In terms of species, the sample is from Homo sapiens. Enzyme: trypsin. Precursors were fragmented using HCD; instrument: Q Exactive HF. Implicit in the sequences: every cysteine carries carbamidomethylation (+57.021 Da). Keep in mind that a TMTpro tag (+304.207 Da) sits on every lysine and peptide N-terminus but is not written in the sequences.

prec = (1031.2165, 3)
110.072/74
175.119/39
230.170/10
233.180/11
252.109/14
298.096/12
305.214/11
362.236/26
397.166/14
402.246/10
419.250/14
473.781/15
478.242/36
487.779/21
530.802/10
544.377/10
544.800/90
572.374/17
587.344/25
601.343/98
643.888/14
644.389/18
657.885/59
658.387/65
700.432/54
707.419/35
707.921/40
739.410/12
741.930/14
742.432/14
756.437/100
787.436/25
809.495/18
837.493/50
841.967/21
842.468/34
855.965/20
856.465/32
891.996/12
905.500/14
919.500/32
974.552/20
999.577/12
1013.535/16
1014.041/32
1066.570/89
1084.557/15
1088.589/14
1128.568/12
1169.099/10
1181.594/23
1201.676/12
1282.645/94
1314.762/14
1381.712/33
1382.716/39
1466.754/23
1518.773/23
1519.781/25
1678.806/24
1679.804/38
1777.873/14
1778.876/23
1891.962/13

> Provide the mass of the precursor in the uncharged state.
It comes to 3090.628 Da, via (m/z − 1.00728) × 3.

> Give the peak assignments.
175.119 y1 +R; 402.246 y3 +QV; 756.437 y7; 919.500 y8 +Y; 1066.570 y9 +F; 1181.594 y10 +D; 1282.645 y11 +T; 1381.712 y12 +V; 1518.773 y13 +H; 1678.806 y14 +C; 1777.873 y15 +V; 362.236 b1 +G; 572.374 b3 +PL; 700.432 b4 +Q; 837.493 b5 +H; 419.250 b5^2; 974.552 b6 +H; 487.779 b6^2; 1088.589 b7 +N; 544.800 b7^2; 1201.676 b8 +L; 601.343 b8^2; 1314.762 b9 +L; 657.885 b9^2; 707.419 b10^2 +V; 787.436 b11^2 +C; 855.965 b12^2 +H; 905.500 b13^2 +V; 1013.535 b15^2 +TD; 739.410 y7-17; 544.377 a3; 809.495 a5; 252.109 int(HN); 298.096 int(CH); 397.166 int(VCH); 110.072 Imm-H; 305.214 whole tag; 658.387 b9^2 iso1; 707.921 b10^2 iso1; 856.465 b12^2 iso1; 1014.041 b15^2 iso1; 1382.716 y12 iso1; 1519.781 y13 iso1; 1679.804 y14 iso1; 1778.876 y15 iso1

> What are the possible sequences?
GPLQHHNLLVCHVTDFYPGSIQVR
Estimated confidence: 0.99

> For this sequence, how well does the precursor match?
Calculated m/z: 1031.2122; error: +4.2 ppm.

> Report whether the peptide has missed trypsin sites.
Missed cleavages: none.

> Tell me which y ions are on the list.
y1, y3, y7, y8, y9, y10, y11, y12, y13, y14 and y15.

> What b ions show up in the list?
b1, b3, b4, b5, b6, b7, b8, b9, b10, b11, b12, b13 and b15.